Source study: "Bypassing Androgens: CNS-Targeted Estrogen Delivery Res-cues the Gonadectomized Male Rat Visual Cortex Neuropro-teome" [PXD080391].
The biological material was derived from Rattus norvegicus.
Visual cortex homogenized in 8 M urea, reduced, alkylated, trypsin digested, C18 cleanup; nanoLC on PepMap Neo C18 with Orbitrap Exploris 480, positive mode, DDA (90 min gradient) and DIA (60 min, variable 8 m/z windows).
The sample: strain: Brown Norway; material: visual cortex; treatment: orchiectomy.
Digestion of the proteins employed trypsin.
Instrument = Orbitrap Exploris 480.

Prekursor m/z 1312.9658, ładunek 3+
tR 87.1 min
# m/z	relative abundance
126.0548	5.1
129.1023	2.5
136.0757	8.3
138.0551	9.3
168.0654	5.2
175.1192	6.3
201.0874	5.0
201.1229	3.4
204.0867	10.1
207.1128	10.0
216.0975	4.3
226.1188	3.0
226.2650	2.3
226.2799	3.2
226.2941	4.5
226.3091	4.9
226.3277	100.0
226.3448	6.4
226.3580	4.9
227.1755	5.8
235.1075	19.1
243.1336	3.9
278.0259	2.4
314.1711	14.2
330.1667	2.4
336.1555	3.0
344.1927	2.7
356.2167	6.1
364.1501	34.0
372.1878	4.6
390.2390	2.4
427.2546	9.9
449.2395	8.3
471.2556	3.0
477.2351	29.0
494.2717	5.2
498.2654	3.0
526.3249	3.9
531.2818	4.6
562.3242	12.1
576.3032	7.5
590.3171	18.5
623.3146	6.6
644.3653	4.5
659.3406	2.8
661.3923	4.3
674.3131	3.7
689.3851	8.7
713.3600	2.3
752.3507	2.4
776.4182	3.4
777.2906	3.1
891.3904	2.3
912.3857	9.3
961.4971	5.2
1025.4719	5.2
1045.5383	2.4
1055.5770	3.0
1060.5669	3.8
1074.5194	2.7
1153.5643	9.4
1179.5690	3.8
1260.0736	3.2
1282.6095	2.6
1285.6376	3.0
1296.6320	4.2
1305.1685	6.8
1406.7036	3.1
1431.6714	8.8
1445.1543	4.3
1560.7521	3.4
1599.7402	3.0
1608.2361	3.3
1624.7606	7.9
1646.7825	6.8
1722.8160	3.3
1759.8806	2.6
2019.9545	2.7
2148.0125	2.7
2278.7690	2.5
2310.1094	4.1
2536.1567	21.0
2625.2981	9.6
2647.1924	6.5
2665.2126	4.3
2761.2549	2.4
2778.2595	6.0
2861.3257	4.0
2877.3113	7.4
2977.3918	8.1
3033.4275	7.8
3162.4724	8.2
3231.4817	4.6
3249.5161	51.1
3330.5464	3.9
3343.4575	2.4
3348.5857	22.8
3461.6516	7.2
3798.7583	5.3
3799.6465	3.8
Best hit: YAELLVSQGVVNQPEYEEEISKYDKIC(+57.02)EEAFTR (confidence 99%)
Modified residues: carbamidomethylation on C27
Elemental formula: C174H266N42O60S
Calculated mass: 3935.8775 Da
Mass error: -0.5 ppm
Intensity explained: 45%
Bonds covered: 21 of 32
Neutral mass: 3935.876 Da
Assignments: 136.0757 is immonium Y | 175.1192 is y1 | 207.1128 is a2 | 235.1075 is b2 | 314.1711 is internal AEL | 330.1667 is internal EIS | 336.1555 is a3 | 356.2167 is internal ELL | 364.1501 is b3 | 372.1878 is internal VSQG | 427.2546 is internal AELL | 449.2395 is a4 | 477.2351 is b4 | 494.2717 is y4 | 562.3242 is a5 | 590.3171 is b5 | 623.3146 is y5 | 661.3923 is a6 | 689.3851 is b6 | 752.3507 is y6 | 776.4182 is b7 | 777.2906 is internal PEYEEE | 912.3857 is y7 | 961.4971 is b9 | 1025.4719 is y8 | 1060.5669 is b10 | 1153.5643 is y9 | 1260.0736 is y20-NH3 2+ | 1431.6714 is y11 | 1624.7606 is y27 2+ | 1646.7825 is y13 | 1759.8806 is y14 | 2536.1567 is y20 | 2647.1924 is y21-NH3 | 2761.2549 is y22-NH3 | 2778.2595 is y22 | 2877.3113 is y23 | 3033.4275 is y25 | 3231.4817 is y27-NH3 | 3330.5464 is y28-NH3